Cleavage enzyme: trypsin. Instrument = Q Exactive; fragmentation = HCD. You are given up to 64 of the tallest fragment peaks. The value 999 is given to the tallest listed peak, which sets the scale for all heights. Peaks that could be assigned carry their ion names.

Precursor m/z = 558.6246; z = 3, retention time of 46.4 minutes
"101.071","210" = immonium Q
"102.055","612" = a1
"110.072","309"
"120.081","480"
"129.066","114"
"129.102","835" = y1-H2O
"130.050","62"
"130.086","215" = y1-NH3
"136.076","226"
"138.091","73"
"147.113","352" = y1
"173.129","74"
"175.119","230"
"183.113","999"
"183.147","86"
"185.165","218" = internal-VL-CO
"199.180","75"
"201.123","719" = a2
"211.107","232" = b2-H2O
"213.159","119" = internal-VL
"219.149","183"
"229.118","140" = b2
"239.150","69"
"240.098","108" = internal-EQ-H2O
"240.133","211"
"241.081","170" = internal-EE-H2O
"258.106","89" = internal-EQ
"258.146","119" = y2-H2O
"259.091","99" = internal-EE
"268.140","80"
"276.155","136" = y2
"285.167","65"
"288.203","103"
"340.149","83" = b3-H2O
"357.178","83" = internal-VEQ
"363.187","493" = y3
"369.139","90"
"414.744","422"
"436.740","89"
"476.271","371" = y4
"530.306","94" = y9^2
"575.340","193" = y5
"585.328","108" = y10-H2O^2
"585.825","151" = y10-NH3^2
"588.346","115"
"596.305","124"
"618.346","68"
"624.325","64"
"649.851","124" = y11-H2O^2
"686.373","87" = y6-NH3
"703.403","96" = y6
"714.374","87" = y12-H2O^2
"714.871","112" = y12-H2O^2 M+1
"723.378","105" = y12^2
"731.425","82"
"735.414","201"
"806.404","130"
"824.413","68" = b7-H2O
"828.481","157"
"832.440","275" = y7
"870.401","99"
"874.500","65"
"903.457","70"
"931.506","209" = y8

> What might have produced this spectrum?
EVEEQKVEQVLSEK
Reliability: confident

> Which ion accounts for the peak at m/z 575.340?
The identity of the m/z 575.340 peak is y5: the last 5 residues (VLSEK), charge 1+.

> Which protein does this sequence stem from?
ATP-binding cassette sub-family F member 1 (Dmel\CG1703, Q9VYW4), residues 232 to 245; it is shared, with other genes numbering 1.

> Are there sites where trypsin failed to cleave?
Total missed: 1 (after K6).

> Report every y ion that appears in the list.
y1, y2, y3, y4, y5, y6, y7, y8, y9 and y12.